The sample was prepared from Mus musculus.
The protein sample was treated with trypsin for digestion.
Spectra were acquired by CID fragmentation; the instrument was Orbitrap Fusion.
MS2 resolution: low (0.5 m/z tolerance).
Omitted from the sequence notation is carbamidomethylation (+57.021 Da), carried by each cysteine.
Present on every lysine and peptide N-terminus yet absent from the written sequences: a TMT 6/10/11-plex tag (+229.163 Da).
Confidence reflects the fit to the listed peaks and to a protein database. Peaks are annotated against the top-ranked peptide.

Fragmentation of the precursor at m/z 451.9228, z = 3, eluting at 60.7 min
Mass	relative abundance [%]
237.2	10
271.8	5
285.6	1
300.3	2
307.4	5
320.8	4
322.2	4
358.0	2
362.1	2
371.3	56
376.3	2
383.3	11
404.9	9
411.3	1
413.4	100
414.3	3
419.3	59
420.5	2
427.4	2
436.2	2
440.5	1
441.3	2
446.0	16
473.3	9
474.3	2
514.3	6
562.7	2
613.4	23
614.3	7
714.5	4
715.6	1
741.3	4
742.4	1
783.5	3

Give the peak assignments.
{"419.3": "precursor-98^3+", "371.3": "y4^2+", "613.4": "b4", "446.0": "precursor-18^3+", "237.2": "y2^2+", "473.3": "y2", "614.3": "b4 iso1", "514.3": "b3", "307.4": "b4^2+", "271.8": "y3-98^2+", "714.5": "b5", "741.3": "y4", "320.8": "y3^2+", "322.2": "y4-98^2+", "783.5": "b6-98", "376.3": "y1", "474.3": "y2 iso1", "742.4": "y5-98", "715.6": "b5 iso1"}

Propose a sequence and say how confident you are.
ANVVTS(ph)PK, 99%

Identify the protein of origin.
Isoform 4 of Calcium/calmodulin-dependent protein kinase type II subunit delta (Camk2d, Q6PHZ2-5), residues 333 to 340; it is shared, with other genes numbering 1.

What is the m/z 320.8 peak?
The peak at m/z 320.8 is assigned to y3^2+, which represents the last 3 residues (SPK), charge 2+.